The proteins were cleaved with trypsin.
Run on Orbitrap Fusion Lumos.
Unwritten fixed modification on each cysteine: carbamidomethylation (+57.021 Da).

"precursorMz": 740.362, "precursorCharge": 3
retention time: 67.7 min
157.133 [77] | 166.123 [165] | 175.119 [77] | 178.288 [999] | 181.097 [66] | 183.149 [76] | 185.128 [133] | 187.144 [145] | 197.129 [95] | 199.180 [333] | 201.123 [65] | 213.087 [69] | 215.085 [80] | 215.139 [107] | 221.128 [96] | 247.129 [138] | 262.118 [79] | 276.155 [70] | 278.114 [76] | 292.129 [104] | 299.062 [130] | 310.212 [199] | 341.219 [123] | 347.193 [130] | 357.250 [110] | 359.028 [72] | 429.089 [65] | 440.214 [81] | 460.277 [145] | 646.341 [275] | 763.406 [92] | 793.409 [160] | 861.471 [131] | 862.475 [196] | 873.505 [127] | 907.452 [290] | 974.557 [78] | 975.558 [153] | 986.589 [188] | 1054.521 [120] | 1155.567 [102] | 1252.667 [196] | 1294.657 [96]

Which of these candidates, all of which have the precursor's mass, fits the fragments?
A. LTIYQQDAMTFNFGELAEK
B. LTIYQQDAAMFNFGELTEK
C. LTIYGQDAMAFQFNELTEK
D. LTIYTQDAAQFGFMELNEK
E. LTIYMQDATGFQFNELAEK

Candidate A. Matched b and y fragment ions: 9 for A, 2 for B, 3 for C, 2 for D and 4 for E.

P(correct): 0.99
Assigned peaks:
- a2, 187.144
- b2-H2O, 197.129
- b2, 215.139
- y2, 276.155
- b3-H2O, 310.212
- y3, 347.193
- y4, 460.277
- y6, 646.341
- y7, 793.409
- y8, 907.452
- y9, 1054.521
- y10, 1155.567